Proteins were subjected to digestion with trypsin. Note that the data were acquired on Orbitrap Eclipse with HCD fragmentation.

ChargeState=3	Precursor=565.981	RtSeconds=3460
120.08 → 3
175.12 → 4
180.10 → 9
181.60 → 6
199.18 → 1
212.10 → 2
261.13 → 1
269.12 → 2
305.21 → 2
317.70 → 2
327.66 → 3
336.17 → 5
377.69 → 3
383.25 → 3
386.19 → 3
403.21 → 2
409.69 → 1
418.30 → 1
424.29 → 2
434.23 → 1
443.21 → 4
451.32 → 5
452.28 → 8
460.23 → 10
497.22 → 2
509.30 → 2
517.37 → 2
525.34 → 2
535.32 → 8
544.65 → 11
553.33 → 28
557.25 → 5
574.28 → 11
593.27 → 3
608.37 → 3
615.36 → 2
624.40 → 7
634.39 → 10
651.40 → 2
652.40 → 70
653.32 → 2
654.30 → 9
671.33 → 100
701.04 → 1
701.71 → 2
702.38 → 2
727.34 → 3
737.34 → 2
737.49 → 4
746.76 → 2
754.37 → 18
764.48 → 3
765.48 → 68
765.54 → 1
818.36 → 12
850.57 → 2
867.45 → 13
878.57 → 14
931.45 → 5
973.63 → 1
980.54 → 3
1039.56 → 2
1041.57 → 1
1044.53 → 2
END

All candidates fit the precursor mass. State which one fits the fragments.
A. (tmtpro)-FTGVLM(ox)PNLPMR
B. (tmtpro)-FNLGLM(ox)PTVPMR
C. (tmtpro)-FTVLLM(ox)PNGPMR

C, i.e. (tmtpro)-FTVLLM(ox)PNGPMR. Matched b and y fragment ions: 4 for A, 3 for B and 15 for C.

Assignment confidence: very high
Peak labels: 175.12 = y(1), 403.21 = y(3), 460.23 = y(4), 574.28 = y(5), 671.33 = y(6), 336.17 = y(6)++, 818.36 = y(7), 409.69 = y(7)++, 931.45 = y(8), 1044.53 = y(9), 452.28 = b(1), 553.33 = b(2), 652.40 = b(3), 765.48 = b(4), 878.57 = b(5), 386.19 = y(3)-NH3, 443.21 = y(4)-NH3, 557.25 = y(5)-NH3, 654.30 = y(6)-NH3, 327.66 = y(6)-NH3++, 754.37 = y(7)-CH4SO, 377.69 = y(7)-CH4SO++, 867.45 = y(8)-CH4SO, 980.54 = y(9)-CH4SO, 535.32 = b(2)-H2O, 634.39 = b(3)-H2O, 424.29 = a(1), 525.34 = a(2), 624.40 = a(3), 737.49 = a(4), 850.57 = a(5), 544.65 = prec-CH4SO+++, 212.10 = PN internal, 261.13 = LM(ox) internal, 269.12 = PNG internal, 497.22 = PNGPM internal, 120.08 = immonium F, 305.21 = tag ion